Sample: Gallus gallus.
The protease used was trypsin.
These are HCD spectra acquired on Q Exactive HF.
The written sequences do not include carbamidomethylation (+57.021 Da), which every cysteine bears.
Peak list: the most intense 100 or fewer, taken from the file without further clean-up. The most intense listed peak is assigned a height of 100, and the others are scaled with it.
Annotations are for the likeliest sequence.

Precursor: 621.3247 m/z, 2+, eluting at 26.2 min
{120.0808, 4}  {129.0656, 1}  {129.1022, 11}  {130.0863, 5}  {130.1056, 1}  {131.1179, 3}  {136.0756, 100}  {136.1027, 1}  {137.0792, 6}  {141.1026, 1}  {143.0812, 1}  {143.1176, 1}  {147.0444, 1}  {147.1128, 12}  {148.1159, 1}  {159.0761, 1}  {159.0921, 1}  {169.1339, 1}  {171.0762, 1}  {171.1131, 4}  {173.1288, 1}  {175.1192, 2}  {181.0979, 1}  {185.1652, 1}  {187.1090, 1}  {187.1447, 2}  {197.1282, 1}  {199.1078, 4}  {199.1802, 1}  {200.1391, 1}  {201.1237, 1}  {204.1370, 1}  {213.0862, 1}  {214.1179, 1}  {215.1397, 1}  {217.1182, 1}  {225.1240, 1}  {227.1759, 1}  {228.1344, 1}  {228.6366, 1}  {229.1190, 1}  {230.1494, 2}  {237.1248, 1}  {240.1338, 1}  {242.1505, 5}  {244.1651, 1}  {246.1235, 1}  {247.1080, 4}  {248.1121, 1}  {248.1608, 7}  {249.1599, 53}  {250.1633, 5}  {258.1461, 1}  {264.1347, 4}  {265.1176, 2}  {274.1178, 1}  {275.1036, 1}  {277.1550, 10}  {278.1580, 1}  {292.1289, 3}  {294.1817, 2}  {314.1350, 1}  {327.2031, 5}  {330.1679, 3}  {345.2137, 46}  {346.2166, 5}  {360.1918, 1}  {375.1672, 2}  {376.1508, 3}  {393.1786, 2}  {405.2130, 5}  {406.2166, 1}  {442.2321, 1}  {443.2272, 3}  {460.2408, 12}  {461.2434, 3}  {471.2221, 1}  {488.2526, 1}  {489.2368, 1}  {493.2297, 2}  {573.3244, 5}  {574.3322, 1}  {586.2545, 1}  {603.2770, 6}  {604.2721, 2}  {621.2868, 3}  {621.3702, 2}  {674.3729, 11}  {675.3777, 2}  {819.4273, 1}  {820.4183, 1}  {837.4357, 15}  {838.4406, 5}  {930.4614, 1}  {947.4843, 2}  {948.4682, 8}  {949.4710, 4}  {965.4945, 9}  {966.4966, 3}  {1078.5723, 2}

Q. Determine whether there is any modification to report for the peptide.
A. No, there is none to report.

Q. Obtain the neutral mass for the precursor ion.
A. From (m/z − 1.00728) × 2 we get 1240.635 Da.

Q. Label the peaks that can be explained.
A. 129.1022 y1-H2O, 130.0863 y1-NH3, 130.1056 y1-H2O isotope, 136.0756 imm Y, 137.0792 imm Y isotope, 147.1128 y1, 148.1159 y1 isotope, 171.1131 int(PT-CO), 181.0979 int(PT-H2O), 187.1447 int(TI-CO), 197.1282 int(TI-H2O), 199.1078 int(PT), 201.1237 int(ID-CO), 213.0862 int(DP), 215.1397 int(TI), 229.1190 int(ID), 230.1494 y2-H2O, 237.1248 int(YT-CO), 242.1505 int(LQ), 247.1080 int(YT-H2O), 248.1121 int(YT-H2O) isotope, 248.1608 y2, 249.1599 a2, 250.1633 a2 isotope, 264.1347 int(QY-CO), 265.1176 int(YT), 277.1550 b2, 278.1580 b2 isotope, 292.1289 int(QY), 314.1350 int(DPT), 327.2031 y3-H2O, 330.1679 int(TID), 345.2137 y3, 346.2166 y3 isotope, 375.1672 int(QYT-H2O), 393.1786 int(QYT), 405.2130 b3, 406.2166 b3 isotope, 442.2321 y4-H2O, 460.2408 y4, 461.2434 y4 isotope, 493.2297 int(YTID), 573.3244 y5, 574.3322 y5 isotope, 674.3729 y6, 675.3777 y6 isotope, 819.4273 y7-H2O, 837.4357 y7, 838.4406 y7 isotope, 947.4843 y8-H2O, 948.4682 y8-NH3, 949.4710 y8-NH3 isotope, 965.4945 y8, 966.4966 y8 isotope, 1078.5723 y9

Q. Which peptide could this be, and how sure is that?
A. YLQYTIDPTK
Assignment confidence: 0.99

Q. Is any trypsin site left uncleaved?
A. No site was missed.

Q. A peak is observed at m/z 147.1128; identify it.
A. The ion y1 accounts for m/z 147.1128: the last residue (K), charge 1+.

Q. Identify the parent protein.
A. Aminopeptidase Ey (ANPEP, O57579), residues 847 to 856; the same sequence is also encoded elsewhere (other genes: 1).

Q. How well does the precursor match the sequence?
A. A theoretical m/z of 621.3243 puts the error at +0.7 ppm.